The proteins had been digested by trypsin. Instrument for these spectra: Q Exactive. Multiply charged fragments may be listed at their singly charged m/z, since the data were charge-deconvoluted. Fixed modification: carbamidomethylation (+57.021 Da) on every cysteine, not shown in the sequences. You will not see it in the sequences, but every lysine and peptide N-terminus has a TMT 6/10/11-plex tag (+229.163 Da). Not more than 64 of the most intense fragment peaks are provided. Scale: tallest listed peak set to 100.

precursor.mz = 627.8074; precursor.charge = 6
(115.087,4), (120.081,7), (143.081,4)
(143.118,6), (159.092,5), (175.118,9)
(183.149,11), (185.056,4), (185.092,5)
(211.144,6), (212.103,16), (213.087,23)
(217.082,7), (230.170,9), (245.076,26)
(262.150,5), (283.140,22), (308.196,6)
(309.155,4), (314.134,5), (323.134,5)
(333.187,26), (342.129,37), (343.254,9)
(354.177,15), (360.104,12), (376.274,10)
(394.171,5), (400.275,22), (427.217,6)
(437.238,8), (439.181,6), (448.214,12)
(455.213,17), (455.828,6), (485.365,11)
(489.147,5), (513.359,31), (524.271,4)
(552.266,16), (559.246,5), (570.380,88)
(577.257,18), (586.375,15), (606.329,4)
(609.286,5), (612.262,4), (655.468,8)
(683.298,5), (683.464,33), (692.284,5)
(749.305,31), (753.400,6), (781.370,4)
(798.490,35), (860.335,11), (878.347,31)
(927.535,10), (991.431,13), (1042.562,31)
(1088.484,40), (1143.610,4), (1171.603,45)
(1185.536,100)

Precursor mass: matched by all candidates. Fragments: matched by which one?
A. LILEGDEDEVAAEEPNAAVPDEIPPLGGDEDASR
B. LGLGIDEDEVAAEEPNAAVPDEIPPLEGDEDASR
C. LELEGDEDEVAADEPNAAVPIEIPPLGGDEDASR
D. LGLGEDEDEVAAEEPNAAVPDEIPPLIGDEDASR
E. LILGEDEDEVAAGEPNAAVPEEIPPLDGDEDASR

Answer: B, LGLGIDEDEVAAEEPNAAVPDEIPPLEGDEDASR. Match counts for b and y ions: 8 for A, 20 for B, 8 for C, 11 for D and 8 for E.

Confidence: 99%
Fragment assignments:
175.118	y1
262.150	y2
333.187	y3
448.214	y4
577.257	y5
692.284	y6
749.305	y7
878.347	y8
991.431	y9
1088.484	y10
1185.536	y11
343.254	b1
400.275	b2
513.359	b3
570.380	b4
683.464	b5
798.490	b6
927.535	b7
1042.562	b8
1171.603	b9
559.246	y5-H2O
860.335	y8-H2O
485.365	a3
655.468	a5
1143.610	a9
115.087	int. AA-CO
143.081	int. AA
183.149	int. IP-CO
185.092	int. PD-CO
211.144	int. IP
212.103	int. PN
213.087	int. PD
217.082	int. DE-CO
245.076	int. DE
283.140	int. PNA
308.196	int. IPP
342.129	int. PDE
354.177	int. PNAA
360.104	int. DED
437.238	int. EIPP
455.213	int. PDEI
489.147	int. DEDE
552.266	int. PDEIP
609.286	int. PPLEGD
230.170	whole tag